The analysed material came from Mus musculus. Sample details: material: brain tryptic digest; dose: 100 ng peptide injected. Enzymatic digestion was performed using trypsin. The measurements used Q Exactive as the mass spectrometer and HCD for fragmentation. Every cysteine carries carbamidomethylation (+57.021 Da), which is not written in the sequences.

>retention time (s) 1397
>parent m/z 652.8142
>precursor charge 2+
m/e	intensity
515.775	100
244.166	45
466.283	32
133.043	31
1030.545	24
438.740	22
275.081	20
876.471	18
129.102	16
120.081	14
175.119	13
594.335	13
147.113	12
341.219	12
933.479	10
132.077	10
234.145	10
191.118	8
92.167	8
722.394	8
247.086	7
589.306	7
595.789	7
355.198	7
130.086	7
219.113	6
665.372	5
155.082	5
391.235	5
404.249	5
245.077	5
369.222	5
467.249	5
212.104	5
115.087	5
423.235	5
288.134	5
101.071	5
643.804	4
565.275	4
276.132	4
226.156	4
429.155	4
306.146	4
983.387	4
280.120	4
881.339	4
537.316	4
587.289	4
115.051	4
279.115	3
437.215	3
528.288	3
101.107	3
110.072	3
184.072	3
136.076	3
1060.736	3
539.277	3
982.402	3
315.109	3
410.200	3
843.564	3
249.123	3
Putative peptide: GGCPGPGGAGAPPPR
Reliability: 99%
Calculated mass: 1303.6092 Da
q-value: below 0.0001
Organism: Mus musculus
Observed mass: 1303.614 Da
Assignments:
- 175.119: y1
- 369.222: y3
- 466.283: y4
- 537.316: y5
- 594.335: y6
- 665.372: y7
- 722.394: y8
- 876.471: y10
- 438.740: y10 2+
- 933.479: y11
- 467.249: y11 2+
- 1030.545: y12
- 515.775: y12 2+
- 595.789: y13 2+
- 115.051: b2
- 275.081: b3
- 429.155: b5
- 247.086: a3
- 643.804: parent-H2O 2+
- 155.082: internal PG
- 212.104: internal GPG
- 437.215: internal PGPGGA
- 133.043: Imm-C(cam)